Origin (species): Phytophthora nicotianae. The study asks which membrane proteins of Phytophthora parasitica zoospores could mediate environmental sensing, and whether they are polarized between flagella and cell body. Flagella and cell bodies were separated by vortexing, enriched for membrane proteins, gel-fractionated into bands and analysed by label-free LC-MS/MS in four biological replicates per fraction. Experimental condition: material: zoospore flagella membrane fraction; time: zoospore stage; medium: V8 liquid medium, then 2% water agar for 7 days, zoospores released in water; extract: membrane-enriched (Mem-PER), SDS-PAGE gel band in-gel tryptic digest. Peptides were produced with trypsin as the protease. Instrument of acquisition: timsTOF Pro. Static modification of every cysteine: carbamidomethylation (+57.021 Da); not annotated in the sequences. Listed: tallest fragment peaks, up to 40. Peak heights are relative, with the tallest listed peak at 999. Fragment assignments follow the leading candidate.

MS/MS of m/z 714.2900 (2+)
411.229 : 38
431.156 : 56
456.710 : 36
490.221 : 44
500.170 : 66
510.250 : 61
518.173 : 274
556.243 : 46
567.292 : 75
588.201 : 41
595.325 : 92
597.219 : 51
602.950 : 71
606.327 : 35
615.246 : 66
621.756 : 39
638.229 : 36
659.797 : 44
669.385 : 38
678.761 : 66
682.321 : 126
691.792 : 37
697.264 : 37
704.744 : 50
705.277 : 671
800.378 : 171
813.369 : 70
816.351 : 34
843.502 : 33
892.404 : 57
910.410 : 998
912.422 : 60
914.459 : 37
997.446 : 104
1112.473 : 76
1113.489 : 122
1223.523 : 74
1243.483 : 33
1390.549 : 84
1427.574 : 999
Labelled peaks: 567.29 = y5+, 682.32 = y6+ +D, 813.37 = y7+ +M, 910.41 = y8+ +P, 997.45 = y9+ +S, 1112.47 = y10+ +D, 678.76 = y12++ +DE, 518.17 = b5+, 892.40 = y8-H2O+, 490.22 = y9-H2O++, 1223.52 = y11-H2O+, 500.17 = b5-H2O+, 597.22 = b6-H2O+, 705.28 = p-H2O++, 1427.57 = p+
Suggested sequence: ADEDSPMDGSTFR
Chance of being right: 0.99
Other possibilities: n/a
PTMs: none | Molecular formula: C57H86N16O25S | Theoretical neutral mass: 1426.5671 Da | Error: -1.1 ppm | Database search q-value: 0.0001 | Neutral mass: 1426.565 Da